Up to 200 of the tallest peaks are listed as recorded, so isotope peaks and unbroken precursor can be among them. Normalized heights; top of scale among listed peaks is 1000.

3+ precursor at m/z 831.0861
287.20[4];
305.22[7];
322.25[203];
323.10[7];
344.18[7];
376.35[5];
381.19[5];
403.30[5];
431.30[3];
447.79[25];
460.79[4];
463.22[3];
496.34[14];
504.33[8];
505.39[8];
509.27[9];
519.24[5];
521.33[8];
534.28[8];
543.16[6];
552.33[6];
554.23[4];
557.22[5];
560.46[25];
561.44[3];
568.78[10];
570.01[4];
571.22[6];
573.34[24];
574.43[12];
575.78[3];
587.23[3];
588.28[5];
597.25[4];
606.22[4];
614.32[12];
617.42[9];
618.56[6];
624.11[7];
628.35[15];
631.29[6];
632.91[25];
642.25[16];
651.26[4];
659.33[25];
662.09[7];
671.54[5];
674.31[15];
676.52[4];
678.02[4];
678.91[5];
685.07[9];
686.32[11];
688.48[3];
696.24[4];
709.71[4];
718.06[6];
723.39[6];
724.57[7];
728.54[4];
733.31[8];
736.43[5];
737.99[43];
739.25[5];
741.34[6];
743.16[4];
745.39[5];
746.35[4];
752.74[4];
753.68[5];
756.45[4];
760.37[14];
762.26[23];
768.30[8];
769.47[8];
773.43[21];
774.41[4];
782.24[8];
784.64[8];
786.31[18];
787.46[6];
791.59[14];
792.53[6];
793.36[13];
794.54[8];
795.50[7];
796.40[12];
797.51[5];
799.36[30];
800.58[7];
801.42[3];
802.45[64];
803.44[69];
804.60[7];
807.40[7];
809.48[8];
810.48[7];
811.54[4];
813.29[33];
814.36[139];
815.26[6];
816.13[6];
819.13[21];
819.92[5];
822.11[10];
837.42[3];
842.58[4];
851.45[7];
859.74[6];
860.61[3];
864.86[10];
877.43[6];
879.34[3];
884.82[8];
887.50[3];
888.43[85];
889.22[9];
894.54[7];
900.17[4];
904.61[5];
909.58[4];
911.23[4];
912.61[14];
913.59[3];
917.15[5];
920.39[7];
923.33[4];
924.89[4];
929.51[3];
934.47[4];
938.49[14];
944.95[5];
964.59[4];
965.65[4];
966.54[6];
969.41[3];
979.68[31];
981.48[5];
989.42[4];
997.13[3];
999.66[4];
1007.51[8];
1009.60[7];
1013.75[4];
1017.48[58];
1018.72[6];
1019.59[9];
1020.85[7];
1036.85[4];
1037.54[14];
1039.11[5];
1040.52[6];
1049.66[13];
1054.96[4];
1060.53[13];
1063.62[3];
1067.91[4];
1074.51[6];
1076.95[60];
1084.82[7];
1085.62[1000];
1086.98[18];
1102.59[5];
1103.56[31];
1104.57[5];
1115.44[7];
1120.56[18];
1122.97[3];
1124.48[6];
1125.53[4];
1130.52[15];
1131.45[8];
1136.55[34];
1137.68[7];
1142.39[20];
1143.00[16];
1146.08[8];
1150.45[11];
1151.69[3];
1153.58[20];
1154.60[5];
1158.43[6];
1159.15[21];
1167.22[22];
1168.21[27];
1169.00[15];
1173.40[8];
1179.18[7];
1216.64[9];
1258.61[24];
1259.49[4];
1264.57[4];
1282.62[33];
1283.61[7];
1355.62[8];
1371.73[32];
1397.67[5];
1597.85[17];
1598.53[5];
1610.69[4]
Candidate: (tmt)-NSENVDELQLPEGFRPDFR
ID confidence: 99%
Modified residues: a TMT 6/10/11-plex tag on the N-terminus | Calculated monoisotopic mass: 2490.2342 Da | Mass error: +0.9 ppm | Bond coverage: 9 of 18 | Protein: E3 ubiquitin-protein ligase UBR2 (UBR2, Q8IWV8) | Species: Homo sapiens | Measured neutral mass: 2490.236 Da
Assigned peaks: 322.25 [y2], 447.79 [y7(2+)], 737.99 [y12(2+)], 773.43 [b5], 774.41 [b5+i], 799.36 [b12(2+)], 802.45 [y13(2+)], 819.13 [b13-H2O(2+)], 888.43 [b6], 979.68 [b15(2+)], 1017.48 [b7], 1085.62 [b17(2+)], 1103.56 [y9-NH3], 1104.57 [y9-NH3+i], 1159.15 [b18(2+)], 1258.61 [b9], 1259.49 [b9+i], 1371.73 [b10]

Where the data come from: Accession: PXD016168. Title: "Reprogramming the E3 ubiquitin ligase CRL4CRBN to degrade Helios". Sample from Homo sapiens. Sample details: run type: fraction series; strain: Jurkat; material: cells; health: T-cell acute lymphoblastic leukemia cell line; time: 4 hours; tmt channels: vehicle (DMSO) x3, ALV1 1 µM, ALV2 1 µM; fraction: 7. Cleaved with trypsin. Acquisition: CID on Orbitrap Fusion Lumos. Fragment tolerance: 0.5 m/z.